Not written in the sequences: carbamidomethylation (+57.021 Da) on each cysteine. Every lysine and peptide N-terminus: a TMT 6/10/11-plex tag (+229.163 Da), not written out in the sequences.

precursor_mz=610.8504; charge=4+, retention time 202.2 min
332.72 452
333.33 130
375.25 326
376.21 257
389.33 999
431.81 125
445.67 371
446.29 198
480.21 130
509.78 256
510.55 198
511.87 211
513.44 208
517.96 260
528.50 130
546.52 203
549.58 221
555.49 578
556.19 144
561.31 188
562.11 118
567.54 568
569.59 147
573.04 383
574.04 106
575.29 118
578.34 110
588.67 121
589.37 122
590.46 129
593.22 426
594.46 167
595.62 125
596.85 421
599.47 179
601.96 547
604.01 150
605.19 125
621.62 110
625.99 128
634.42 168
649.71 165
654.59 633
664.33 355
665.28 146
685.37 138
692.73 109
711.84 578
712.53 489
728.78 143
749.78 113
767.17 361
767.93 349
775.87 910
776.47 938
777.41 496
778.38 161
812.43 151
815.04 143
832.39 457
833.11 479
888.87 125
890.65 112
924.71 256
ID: HILAILQDYPSLRPPIDHL, 0.99
Precursor error: -4.8 ppm | Share of listed intensity explained: 43% | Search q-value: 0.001 | Taxon: Rattus norvegicus | Stretches of unproven order: H1-I2, L3-A4, P10-L19
Labelled peaks:
332.72 b4 2+
389.33 b5 2+
445.67 b6 2+
480.21 b2
509.78 b7 2+
555.49 y14 3+
567.54 b8 2+
573.04 y10 2+
575.29 b3-H2O
593.22 b3 or y15 3+
654.59 y11 2+ or y17 3+
664.33 b4
665.28 b4 13C
711.84 y12 2+
775.87 y13 2+
832.39 y14 2+
888.87 y15 2+
890.65 b6

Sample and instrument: This one is from Rattus norvegicus. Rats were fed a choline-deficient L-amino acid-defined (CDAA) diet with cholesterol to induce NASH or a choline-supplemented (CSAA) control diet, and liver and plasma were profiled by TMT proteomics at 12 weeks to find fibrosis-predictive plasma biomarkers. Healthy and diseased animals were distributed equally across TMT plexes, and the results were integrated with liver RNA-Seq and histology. Conditions of this sample: strain: Han Wistar (RjHan:WI); time: 12 weeks on diet; diet: CDAA and CSAA animals mixed in one TMT plex. Protease used: trypsin. Fragmentation was carried out by CID, with Orbitrap Fusion Lumos as the instrument. Fragment m/z values are accurate only to about 0.5.